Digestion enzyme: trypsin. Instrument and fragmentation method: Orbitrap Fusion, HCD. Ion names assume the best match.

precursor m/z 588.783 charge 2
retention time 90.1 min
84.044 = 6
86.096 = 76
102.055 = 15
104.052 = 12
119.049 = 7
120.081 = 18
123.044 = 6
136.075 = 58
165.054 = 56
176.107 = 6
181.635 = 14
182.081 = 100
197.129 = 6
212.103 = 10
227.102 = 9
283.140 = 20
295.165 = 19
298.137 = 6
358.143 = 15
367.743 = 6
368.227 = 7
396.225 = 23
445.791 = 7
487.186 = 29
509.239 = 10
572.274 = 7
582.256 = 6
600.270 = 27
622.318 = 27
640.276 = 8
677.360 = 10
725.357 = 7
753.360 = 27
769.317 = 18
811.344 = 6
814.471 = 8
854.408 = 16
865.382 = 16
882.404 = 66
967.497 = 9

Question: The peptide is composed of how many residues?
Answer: The peptide is 10 residues long.

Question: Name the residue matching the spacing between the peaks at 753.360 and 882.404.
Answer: The gap is 129.044, which matches glutamate (E), residue mass 129.043.

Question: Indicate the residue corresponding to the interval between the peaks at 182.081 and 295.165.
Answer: The gap is 113.084, which matches leucine or isoleucine (L/I), residue mass 113.084.

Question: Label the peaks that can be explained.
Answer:
84.04: imm. E-H2O
86.10: imm. L/I
102.06: imm. E
104.05: imm. M
136.08: imm. Y
182.08: y1
212.10: internal-PN
227.10: internal-PE
283.14: internal-PNA
295.17: y2
298.14: internal-APE
358.14: internal-PEM
368.23: a4
396.23: b4
487.19: internal-PEME
600.27: internal-PEMEI
622.32: b6
640.28: internal-PNAPEM
753.36: b7
854.41: a8
865.38: b8-NH3
882.40: b8

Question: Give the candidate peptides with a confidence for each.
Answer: LPNAPEMEIY, very strong